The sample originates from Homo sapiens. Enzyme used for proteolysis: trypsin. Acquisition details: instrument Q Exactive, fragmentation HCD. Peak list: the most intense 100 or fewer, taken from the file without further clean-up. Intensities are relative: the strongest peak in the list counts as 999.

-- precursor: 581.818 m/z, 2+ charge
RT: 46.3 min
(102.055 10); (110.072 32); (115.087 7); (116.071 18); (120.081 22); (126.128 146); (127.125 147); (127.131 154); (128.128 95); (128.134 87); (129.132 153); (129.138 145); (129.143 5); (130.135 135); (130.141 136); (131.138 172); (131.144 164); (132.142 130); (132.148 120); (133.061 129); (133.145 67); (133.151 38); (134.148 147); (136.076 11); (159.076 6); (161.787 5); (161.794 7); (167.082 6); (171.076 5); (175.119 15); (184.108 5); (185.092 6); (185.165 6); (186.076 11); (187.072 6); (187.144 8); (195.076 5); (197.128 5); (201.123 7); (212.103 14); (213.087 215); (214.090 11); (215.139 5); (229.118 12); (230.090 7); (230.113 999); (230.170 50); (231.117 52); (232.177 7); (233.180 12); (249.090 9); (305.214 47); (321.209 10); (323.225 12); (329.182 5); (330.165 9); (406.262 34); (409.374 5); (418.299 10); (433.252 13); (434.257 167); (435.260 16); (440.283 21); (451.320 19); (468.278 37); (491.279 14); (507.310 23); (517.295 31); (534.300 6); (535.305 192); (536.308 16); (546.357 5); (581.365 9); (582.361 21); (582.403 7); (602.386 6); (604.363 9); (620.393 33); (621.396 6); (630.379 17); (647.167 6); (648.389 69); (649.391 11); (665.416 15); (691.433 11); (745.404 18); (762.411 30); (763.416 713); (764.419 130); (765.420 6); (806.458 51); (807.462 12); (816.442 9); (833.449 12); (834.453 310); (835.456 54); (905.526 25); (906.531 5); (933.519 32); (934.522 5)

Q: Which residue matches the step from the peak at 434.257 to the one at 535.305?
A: Observed difference: 101.048. Matching residue: threonine (T). Residue mass: 101.048.

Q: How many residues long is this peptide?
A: 8 residues.

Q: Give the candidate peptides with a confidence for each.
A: [TMTpro]-ETIDAVPN (near certain)

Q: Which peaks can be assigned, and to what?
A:
* 230.113 = y2
* 329.182 = y3
* 434.257 = b1
* 535.305 = b2
* 648.389 = b3
* 763.416 = b4
* 834.453 = b5
* 933.519 = b6
* 212.103 = y2-H2O
* 213.087 = y2-NH3
* 517.295 = b2-H2O
* 630.379 = b3-H2O
* 745.404 = b4-H2O
* 816.442 = b5-H2O
* 406.262 = a1
* 507.310 = a2
* 620.393 = a3
* 806.458 = a5
* 905.526 = a6
* 159.076 = int DA-CO
* 187.072 = int DA
* 187.144 = int TI-CO
* 197.128 = int VP
* 201.123 = int ID-CO
* 215.139 = int TI
* 229.118 = int ID
* 330.165 = int TID
* 102.055 = imm(E)
* 305.214 = cleaved tag
* 126.128 = reporter
* 127.125 = reporter
* 127.131 = reporter
* 128.128 = reporter
* 128.134 = reporter
* 129.132 = reporter
* 129.138 = reporter
* 129.143 = reporter
* 130.135 = reporter
* 130.141 = reporter
* 131.138 = reporter
* 131.144 = reporter
* 132.142 = reporter
* 132.148 = reporter
* 133.145 = reporter
* 133.151 = reporter
* 134.148 = reporter
* 214.090 = y2-NH3 isotope
* 231.117 = y2 isotope
* 435.260 = b1 isotope
* 536.308 = b2 isotope
* 621.396 = a3 isotope
* 649.391 = b3 isotope
* 764.419 = b4 isotope
* 765.420 = b4 2nd isotope
* 807.462 = a5 isotope
* 835.456 = b5 isotope
* 906.531 = a6 isotope
* 934.522 = b6 isotope

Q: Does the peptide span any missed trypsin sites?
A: No.

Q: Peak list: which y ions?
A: y2 and y3.